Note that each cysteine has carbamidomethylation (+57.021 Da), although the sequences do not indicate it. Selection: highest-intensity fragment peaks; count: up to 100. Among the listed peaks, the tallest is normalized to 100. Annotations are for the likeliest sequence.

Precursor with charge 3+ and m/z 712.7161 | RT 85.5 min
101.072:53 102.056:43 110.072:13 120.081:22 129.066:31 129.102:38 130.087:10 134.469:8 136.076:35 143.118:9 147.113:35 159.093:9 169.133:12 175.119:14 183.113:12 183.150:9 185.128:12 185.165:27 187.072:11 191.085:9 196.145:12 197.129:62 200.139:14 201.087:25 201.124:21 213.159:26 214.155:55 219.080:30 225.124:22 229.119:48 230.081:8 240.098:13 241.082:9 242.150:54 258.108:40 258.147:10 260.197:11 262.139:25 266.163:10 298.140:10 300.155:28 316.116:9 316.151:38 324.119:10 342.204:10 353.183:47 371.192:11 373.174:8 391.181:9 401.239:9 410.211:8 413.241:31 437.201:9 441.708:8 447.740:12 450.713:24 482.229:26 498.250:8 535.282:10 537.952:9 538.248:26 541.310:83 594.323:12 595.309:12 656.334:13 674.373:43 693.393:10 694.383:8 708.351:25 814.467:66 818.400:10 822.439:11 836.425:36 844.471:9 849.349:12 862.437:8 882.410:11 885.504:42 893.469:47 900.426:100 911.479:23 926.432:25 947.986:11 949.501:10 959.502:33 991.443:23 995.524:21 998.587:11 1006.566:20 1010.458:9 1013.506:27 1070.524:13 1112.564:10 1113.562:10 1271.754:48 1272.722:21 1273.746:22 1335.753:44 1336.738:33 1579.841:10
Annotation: 147.113 = y1 +K; 541.310 = y4 +HKE; 656.334 = y5 +N[Deamidated]; 900.426 = y7 +PM[Oxidation]; 450.713 = y7 2+; 1013.506 = y8 +L; 1112.564 = y9 +V; 947.986 = y16 2+; 242.150 = b2 +QI; 911.479 = b8; 995.524 = b17 2+; 129.102 = y1-H2O; 130.087 = y1-NH3; 258.147 = y2-H2O; 836.425 = y7-CH4SO; 882.410 = y7-H2O; 441.708 = y7-H2O 2+; 949.501 = y8-CH4SO; 498.250 = y8-H2O 2+; 225.124 = b2-NH3; 353.183 = b3-NH3; 482.229 = b4-NH3; 594.323 = b5-H2O; 595.309 = b5-NH3; 693.393 = b6-H2O; 694.383 = b6-NH3; 822.439 = b7-H2O; 893.469 = b8-H2O; 1006.566 = b9-H2O; 101.072 = a1; 214.155 = a2; 300.155 = internal-VEA; 342.204 = internal-ELV; 371.192 = internal-IQE; 413.241 = internal-LVEA; 102.056 = imm(E); 110.072 = imm(H); 1113.562 = y9 iso1
Proposed sequence: QIQELVEAIVLPM[Oxidation]N[Deamidated]HKEK 85%
Formula: C94H158N24O30S; Theoretical neutral mass: 2135.1296 Da; Matched intensity: 45%; Organism: Homo sapiens; Residues whose order the peaks leave open: Q1-I2, Q3-A8, P12-M13, H15-E17

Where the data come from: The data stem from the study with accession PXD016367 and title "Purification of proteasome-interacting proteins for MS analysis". The sample comes from Homo sapiens. Sample details: strain: HCT116; material: cells; genotype: PSMD6-EGFP-3xFLAG knock-in (homozygous); treatment: formaldehyde cross-linking 0.2%; extract: anti-FLAG pull-down, FLAG peptide elution. Protease: trypsin. Spectra were recorded on Q Exactive using HCD fragmentation.